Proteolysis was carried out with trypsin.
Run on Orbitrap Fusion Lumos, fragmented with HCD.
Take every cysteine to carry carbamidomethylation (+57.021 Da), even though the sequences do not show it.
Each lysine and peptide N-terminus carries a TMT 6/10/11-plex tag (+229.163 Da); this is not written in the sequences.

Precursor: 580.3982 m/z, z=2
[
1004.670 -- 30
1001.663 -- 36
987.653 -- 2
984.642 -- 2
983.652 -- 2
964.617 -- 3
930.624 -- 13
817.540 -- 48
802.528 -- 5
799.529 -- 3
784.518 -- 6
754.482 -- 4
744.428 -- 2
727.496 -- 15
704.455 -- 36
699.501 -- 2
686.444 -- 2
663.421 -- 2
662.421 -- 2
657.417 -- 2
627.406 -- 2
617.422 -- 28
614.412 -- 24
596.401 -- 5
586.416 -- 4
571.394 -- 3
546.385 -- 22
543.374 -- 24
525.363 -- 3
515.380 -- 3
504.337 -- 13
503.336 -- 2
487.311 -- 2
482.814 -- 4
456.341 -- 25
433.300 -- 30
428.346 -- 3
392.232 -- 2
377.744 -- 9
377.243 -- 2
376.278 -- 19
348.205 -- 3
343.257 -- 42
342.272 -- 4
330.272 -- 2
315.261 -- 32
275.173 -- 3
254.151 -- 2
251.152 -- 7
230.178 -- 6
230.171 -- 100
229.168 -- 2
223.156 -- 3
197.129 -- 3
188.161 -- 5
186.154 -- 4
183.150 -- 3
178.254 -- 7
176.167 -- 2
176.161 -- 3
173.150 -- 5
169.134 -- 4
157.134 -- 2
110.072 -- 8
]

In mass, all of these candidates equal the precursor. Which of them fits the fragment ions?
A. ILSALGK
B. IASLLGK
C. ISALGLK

A fits best. Tally of matched b and y ions: 12 for A, 8 for B and 6 for C.

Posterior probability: 0.99
Assignments: 376.28 = y_1, 433.30 = y_2, 546.39 = y_3, 617.42 = y_4, 704.46 = y_5, 817.54 = y_6, 343.26 = b_1, 456.34 = b_2, 543.37 = b_3, 614.41 = b_4, 727.50 = b_5, 784.52 = b_6, 686.44 = y_5-18, 799.53 = y_6-18, 525.36 = b_3-18, 596.40 = b_4-18, 315.26 = a_1, 428.35 = a_2, 515.38 = a_3, 586.42 = a_4, 699.50 = a_5, 571.39 = p-18^2+, 230.17 = intact tag